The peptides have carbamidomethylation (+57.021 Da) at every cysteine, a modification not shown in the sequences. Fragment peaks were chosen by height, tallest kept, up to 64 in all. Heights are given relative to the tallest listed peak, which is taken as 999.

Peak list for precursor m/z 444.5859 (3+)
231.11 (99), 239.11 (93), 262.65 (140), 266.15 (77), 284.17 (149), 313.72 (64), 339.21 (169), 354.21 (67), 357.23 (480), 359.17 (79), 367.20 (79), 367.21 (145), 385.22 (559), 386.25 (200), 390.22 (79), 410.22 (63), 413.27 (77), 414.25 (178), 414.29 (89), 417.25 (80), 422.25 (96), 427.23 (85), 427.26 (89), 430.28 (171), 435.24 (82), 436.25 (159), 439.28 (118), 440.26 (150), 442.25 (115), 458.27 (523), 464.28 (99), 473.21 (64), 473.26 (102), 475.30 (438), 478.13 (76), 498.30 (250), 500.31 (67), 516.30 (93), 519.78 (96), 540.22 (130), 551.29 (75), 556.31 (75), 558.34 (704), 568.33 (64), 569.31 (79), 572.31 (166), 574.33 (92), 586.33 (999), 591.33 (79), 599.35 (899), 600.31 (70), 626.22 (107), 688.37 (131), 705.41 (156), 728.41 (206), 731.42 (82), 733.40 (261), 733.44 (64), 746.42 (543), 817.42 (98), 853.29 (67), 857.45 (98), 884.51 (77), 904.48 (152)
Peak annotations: y(2) +HK at 284.17, y(3) +T at 385.22, y(4) +L at 498.30, y(5) +T at 599.35, y(6) +F at 746.42, b(3) +RIS at 357.23, b(4) +T at 458.27, b(5) +Q at 586.33, b(6) +F at 733.40, y(6)-H2O at 728.41, y(7)-NH3 at 857.45, b(3)-H2O at 339.21, b(4)-H2O at 440.26, b(7)-NH3 at 817.42, a(4) at 430.28, a(5) at 558.34, TH internal at 239.11
Best hit: RISTQFTLTHK [very strong, 99%]
PTMs: none
Mass error: +0.1 ppm
Explained intensity: 56%
Backbone bonds with an ion: 7 of 10
Protein match: TonB-dependent receptor, plug (Fjoh_3092, A5FFB9)
Residues: 353-363
Observed mass: 1330.736 Da
Order not fixed by the main ion series: R1-S3, H10-K11

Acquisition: Organism: Flavobacterium johnsoniae. Sample details: medium: CYE medium. Proteolysis was carried out with trypsin. MS/MS acquired on timsTOF Pro.